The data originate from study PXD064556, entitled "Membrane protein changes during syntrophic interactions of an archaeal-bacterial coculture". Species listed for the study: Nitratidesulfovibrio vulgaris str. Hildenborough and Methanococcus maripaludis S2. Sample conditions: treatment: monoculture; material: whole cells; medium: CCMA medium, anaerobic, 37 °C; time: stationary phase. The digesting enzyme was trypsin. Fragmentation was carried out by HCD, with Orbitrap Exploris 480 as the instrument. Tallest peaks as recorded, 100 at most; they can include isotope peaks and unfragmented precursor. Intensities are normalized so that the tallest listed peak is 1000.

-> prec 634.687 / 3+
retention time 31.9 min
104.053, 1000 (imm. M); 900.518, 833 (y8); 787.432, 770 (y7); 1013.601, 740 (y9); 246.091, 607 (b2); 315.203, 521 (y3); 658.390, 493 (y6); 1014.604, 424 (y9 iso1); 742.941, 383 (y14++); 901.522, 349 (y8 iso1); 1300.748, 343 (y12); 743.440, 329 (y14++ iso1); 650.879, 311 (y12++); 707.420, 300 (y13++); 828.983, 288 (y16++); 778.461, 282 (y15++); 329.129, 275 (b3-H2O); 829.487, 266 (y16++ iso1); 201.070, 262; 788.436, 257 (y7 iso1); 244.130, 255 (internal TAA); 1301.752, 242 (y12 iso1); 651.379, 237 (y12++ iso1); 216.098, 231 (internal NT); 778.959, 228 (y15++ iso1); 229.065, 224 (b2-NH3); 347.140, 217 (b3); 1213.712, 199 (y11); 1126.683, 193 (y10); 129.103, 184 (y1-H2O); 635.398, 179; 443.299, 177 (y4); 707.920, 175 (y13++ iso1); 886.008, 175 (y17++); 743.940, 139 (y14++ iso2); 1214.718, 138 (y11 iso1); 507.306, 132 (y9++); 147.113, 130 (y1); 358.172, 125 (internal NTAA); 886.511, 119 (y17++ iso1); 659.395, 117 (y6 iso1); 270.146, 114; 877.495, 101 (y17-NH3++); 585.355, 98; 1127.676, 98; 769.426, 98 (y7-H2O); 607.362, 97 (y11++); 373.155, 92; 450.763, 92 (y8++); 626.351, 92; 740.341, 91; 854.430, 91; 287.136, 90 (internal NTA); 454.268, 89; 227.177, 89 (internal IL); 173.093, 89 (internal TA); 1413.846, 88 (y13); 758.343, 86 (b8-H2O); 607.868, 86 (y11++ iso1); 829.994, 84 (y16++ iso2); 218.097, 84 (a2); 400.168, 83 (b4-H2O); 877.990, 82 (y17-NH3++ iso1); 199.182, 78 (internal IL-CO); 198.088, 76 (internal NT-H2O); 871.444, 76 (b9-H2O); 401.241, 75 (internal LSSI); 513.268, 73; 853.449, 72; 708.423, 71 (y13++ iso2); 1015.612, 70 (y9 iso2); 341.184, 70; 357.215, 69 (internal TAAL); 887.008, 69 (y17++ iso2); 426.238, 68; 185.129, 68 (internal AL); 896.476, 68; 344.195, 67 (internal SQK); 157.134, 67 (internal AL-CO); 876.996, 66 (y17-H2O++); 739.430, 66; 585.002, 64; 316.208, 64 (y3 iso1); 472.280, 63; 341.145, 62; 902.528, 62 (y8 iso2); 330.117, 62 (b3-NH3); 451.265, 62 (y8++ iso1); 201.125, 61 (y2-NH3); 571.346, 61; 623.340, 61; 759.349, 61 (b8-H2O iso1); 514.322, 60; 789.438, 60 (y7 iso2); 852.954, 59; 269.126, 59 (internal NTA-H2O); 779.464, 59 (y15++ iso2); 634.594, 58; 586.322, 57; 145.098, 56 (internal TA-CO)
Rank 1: MNTAALSSILLESQKPAK
Conf.: secure
Runners-up: n/a
Chemical formula: C82H144N22O27S; Theoretical neutral mass: 1901.0292 Da; Explained intensity: 87%; Source protein: Flagella accessory protein E (flaE, Q6LWN8); Location: 1-18; Organism: Methanococcus maripaludis; Neutral mass: 1901.039 Da